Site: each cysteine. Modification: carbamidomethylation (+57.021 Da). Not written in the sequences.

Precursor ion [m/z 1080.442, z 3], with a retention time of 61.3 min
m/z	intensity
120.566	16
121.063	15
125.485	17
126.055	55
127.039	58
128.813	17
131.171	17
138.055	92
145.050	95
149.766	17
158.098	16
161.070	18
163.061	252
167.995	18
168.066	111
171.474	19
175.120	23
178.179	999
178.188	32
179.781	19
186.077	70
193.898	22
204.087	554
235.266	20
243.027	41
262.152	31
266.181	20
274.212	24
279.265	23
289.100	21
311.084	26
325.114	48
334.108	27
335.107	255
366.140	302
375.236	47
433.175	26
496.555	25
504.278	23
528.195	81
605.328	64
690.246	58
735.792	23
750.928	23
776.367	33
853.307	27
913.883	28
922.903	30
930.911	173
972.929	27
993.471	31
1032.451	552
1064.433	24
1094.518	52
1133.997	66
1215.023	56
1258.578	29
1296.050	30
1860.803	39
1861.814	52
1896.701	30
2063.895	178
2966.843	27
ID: DAM(+15.99)VGNYTCEVTELSR carrying about 1378 Da of N-glycan of unsettled composition [fairly confident, 90%]
Measured neutral mass: 3238.304 Da
Marked peaks: [(175.120, "y1"), (262.152, "y2"), (375.236, "y3"), (504.278, "y4"), (605.328, "y5"), (993.471, "y8"), (1094.518, "y9"), (334.108, "b3"), (433.175, "b4"), (138.055, "HexNAc fragment"), (168.066, "HexNAc-2H2O"), (186.077, "HexNAc-H2O"), (204.087, "HexNAc"), (366.140, "HexHexNAc"), (528.195, "Hex2HexNAc"), (930.911, "Y0++"), (1032.451, "Y1++"), (1133.997, "Y2++"), (1215.023, "Y3++"), (1296.050, "Y4++"), (1860.803, "Y0"), (2063.895, "Y1"), (1861.814, "Y0 isotope")]

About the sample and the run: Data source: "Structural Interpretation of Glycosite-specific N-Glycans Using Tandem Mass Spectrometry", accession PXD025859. The study develops StrucGP, an algorithm for interpreting site-specific N-glycan structures on intact glycopeptides from tandem mass spectra. Intact glycopeptides from mouse brain, Drosophila cells and a mixture of four standard glycoproteins were analysed, using different combinations of desalting and enrichment columns and exoglycosidase digestions (sialidase, fucosidase, hexosaminidase, galactosidase) to validate the structure assignments. Experimental condition: organism: Mus musculus; material: brain; treatment: fucosidase. The proteins were cleaved with trypsin. Data were collected with HCD fragmentation on Orbitrap Fusion Lumos.